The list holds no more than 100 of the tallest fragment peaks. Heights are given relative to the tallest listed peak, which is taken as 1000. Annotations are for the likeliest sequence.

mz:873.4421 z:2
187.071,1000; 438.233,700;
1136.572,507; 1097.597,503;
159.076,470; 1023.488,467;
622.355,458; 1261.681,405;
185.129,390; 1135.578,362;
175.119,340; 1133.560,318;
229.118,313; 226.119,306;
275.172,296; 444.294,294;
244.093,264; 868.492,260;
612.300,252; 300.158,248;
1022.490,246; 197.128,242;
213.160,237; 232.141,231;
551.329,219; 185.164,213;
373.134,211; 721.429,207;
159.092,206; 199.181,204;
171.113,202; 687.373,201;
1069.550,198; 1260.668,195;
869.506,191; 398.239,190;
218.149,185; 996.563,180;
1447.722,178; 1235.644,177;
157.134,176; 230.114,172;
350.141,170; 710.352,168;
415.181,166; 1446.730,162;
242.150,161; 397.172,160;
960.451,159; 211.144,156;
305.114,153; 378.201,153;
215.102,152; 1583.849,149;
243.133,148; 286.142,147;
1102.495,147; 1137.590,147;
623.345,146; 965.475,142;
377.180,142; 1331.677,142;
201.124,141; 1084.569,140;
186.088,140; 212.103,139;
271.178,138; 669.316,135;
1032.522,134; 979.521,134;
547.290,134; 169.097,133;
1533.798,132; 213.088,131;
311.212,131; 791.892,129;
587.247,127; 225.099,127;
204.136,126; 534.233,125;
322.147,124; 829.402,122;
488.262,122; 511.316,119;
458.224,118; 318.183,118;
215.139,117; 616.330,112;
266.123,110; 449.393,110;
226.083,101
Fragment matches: {"y2": 218.149, "y3": 275.172, "y4": 438.233, "y5": 551.329, "y6": 622.355, "y7": 721.429, "y8": 868.492, "y9": 996.563, "y10": 1097.597, "y11": 1260.668, "y12": 1331.677, "y13": 1446.730, "b2": 187.071, "b3": 300.158, "b4": 415.181, "y2-NH3": 201.124, "y9-NH3": 979.521, "b4-H2O": 397.172, "a2": 159.076, "FVA internal": 318.183, "TQF internal": 377.180, "y13 13C": 1447.722}
Peptide call: GEIDAYTQFVAIYGAK (prob. 99%)
Modified residues: none | Calculated mass: 1744.8672 Da | Cleavages seen: 13 of 15 | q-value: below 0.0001 | Protein match: Aspartate--tRNA(Asp/Asn) ligase (aspS, Q1LRG2) | Taxon: Cupriavidus metallidurans | Neutral mass: 1744.870 Da | Order not fixed by the main ion series: G1-E2, A15-K16
Probable second peptide in the scan: VLAGGLVIGGEYGDGVLR, 2+, precursor 872.98. Ions: y1 175.119, b2 213.160, b5 398.239, y4 444.294, y9 965.475, y10 1022.490, y11 1135.578

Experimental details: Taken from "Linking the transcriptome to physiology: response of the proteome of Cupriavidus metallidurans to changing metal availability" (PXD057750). The specimen is from Cupriavidus metallidurans CH34. Recorded for this sample: medium: Tris-buffered mineral salt medium with sodium gluconate. Digestion protease: trypsin. Instrument: Orbitrap Exploris 480; fragmentation: HCD.